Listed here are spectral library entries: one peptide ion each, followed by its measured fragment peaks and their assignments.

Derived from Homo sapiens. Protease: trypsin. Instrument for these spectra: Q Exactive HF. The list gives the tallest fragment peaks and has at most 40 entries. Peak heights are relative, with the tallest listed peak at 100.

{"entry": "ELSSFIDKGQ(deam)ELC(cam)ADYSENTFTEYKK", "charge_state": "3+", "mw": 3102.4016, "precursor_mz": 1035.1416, "mass_to_charge": [215.139, 225.123, 243.133, 275.207, 312.156, 347.101, 399.186, 438.270, 528.245, 546.254, 567.312, 659.342, 668.360, 672.318, 705.330, 815.432, 878.378, 916.475, 1018.407, 1029.137, 1029.810, 1030.514, 1106.538, 1131.491, 1157.017, 1159.563, 1214.039, 1217.569, 1229.565, 1235.576, 1246.592, 1270.575, 1348.666, 1409.658, 1422.629, 1431.137, 1524.686, 1595.718, 1694.756, 1755.749], "rel": [86, 16, 30, 17, 17, 35, 15, 30, 18, 24, 18, 14, 28, 21, 21, 29, 13, 23, 19, 14, 23, 49, 30, 14, 14, 44, 19, 23, 13, 39, 100, 16, 31, 51, 13, 32, 56, 42, 26, 27], "ion": ["a2", "b2-H2O", "b2", "y2", "b3-H2O", "C(cam)AD internal", "b4-H2O", "y3", "", "b5-H2O", "y4", "b6-H2O", "y5", "", "y11 2+", "y6", "y14 2+", "y7", "", "precursor-H2O 3+", "", "y8", "b10", "", "", "y9", "y20 2+", "b11-H2O", "y10-NH3", "b11", "y10", "y21 2+", "b12", "y11", "y24-NH3 2+", "y24 2+", "y12", "y13", "b15", "y14"]}
ID confidence: 95%